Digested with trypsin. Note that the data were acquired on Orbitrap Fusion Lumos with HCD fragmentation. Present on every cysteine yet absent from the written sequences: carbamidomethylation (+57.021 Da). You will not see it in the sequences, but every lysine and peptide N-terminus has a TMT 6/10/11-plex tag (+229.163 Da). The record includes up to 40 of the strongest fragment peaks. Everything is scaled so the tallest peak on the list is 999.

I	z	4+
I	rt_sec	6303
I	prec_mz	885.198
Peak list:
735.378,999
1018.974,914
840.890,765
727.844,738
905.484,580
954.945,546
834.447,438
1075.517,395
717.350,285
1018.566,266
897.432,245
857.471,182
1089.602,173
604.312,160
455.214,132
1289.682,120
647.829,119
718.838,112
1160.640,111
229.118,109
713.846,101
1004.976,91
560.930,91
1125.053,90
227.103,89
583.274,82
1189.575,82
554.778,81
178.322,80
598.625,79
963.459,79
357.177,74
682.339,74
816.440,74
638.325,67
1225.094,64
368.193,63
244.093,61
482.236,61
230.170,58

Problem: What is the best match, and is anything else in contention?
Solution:
1. SLRDDYEVSCPELDQLVEAALAVPGVYGSR (confidence 99%)

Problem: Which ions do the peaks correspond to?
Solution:
ion	m/z
int. PE	227.103
int. EV	229.118
tag ion	230.170
int. DQ	244.093
int. LDQ	357.177
y7 2+	368.193
int. PELD	455.214
y4	482.236
b7 2+	554.778
int. PELDQ	583.274
b8 2+	604.312
y6	638.325
b9 2+	647.829
b10-H2O 2+	718.838
b10 2+	727.844
y7	735.378
b5	816.440
y8	834.447
b12 2+	840.890
b13 2+	897.432
y9	905.484
b14 2+	954.945
y10	1018.566
b15 2+	1018.974
b16 2+	1075.517
y11	1089.602
b17 2+	1125.053
y12	1160.640
b18 2+	1189.575
b19 2+	1225.094
y13	1289.682

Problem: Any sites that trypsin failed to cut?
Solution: Yes; the enzyme missed 1, after R3.